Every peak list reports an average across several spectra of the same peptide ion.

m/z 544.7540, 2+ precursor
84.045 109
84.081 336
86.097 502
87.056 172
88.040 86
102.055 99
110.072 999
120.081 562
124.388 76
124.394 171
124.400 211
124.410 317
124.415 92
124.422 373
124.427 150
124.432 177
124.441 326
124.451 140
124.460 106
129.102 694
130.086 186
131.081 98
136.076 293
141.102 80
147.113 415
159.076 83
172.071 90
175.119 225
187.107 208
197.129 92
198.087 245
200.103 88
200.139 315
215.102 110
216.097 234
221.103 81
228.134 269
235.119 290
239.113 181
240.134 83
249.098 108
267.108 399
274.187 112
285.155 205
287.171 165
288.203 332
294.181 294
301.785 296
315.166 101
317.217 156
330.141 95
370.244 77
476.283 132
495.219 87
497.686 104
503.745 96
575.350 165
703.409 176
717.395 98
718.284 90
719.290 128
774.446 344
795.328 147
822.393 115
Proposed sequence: HELDANDFK
Conf.: near certain, 99%
Molecular formula: C47H69N13O17 | Calculated monoisotopic mass: 1087.4934 Da | Explained intensity: 41% | Backbone bonds with an ion: 4 of 8 | Source protein: Transcriptional regulatory protein GlrR (glrR, P0AFU4) | Species: Escherichia coli
Fragment annotation: 147.113 (y(1)+), 294.181 (y(2)+), 822.393 (y(7)+), 267.108 (b(2)+), 495.219 (b(4)+), 795.328 (b(7)+), 129.102 (y(1)-H2O+), 130.086 (y(1)-NH3+), 249.098 (b(2)-H2O+), 239.113 (a(2)+), 84.045 (Imm-E-H2O), 84.081 (Imm-K-NH3), 86.097 (Imm-L/I), 87.056 (Imm-N), 88.040 (Imm-D), 102.055 (Imm-E), 110.072 (Imm-H), 120.081 (Imm-F)

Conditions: The analysed material came from Escherichia coli. Fragmentation used: HCD.